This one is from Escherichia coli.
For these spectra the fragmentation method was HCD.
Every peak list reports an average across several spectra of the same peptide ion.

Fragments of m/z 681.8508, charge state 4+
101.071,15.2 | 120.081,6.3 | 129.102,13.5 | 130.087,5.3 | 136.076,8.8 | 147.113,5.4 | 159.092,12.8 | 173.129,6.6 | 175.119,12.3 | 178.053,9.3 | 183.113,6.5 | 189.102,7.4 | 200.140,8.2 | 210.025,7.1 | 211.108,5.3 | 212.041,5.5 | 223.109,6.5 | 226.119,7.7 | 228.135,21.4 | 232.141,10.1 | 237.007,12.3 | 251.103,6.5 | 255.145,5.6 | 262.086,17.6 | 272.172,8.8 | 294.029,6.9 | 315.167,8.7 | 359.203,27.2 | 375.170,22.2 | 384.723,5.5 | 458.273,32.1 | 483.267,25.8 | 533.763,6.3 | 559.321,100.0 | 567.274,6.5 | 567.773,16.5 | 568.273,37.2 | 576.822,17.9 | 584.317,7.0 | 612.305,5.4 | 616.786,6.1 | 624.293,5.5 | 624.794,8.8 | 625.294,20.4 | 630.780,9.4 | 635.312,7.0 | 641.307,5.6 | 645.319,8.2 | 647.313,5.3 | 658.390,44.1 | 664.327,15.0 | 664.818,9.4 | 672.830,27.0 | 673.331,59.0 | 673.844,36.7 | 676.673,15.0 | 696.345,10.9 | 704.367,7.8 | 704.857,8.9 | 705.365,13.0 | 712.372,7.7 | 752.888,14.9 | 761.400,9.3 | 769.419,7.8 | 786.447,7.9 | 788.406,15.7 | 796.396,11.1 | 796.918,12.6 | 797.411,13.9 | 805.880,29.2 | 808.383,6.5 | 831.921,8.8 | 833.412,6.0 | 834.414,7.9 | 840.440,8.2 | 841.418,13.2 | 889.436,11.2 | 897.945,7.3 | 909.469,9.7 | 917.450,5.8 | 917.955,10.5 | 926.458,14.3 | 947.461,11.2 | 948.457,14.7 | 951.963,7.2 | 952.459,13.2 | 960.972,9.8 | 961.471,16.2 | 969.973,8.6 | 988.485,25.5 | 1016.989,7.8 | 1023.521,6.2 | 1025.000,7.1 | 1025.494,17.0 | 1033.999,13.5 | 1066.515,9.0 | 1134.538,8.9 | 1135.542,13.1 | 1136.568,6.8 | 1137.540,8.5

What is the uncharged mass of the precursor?
The expression (m/z − 1.00728) × 4 evaluates to 2723.374 Da.

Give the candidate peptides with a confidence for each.
1) QGNTHFSPGQRVVLASN(deam)GSQVTVSPR, probability 95%

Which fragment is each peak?
a1: 101.071
imm(F): 120.081
y1: 175.119
y2-NH3: 255.145
y2: 272.172
SQV internal: 315.167
y3: 359.203
y7-H2O²⁺: 384.723
y4: 458.273
y5: 559.321
y6: 658.390
b13-NH3²⁺: 696.345
b13²⁺: 704.857
b13²⁺ isotope: 705.365
b14-NH3²⁺: 752.888
b14²⁺: 761.400
y7-NH3: 769.419
y7: 786.447
b15-NH3²⁺: 788.406
b15²⁺: 796.918
b15²⁺ isotope: 797.411
b16-NH3²⁺: 831.921
b16²⁺: 840.440
b17-NH3²⁺: 889.436
b17²⁺: 897.945
b18-H2O²⁺: 917.450
b18-H2O²⁺ isotope: 917.955
b18²⁺: 926.458
b19-H2O²⁺: 960.972
b19-H2O²⁺ isotope: 961.471
b19²⁺: 969.973
b20-H2O²⁺: 1025.000
b20-NH3²⁺: 1025.494
b20²⁺: 1033.999

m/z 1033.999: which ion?
The peak at m/z 1033.999 comes from b20²⁺, that is, the first 20 residues (QGNTHFSPGQRVVLASNGSQ), charge 2+.

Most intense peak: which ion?
That peak, m/z 559.321, is y5: the last 5 residues (TVSPR), charge 1+.

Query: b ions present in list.
b13, b14, b15, b16, b17, b18, b19 and b20.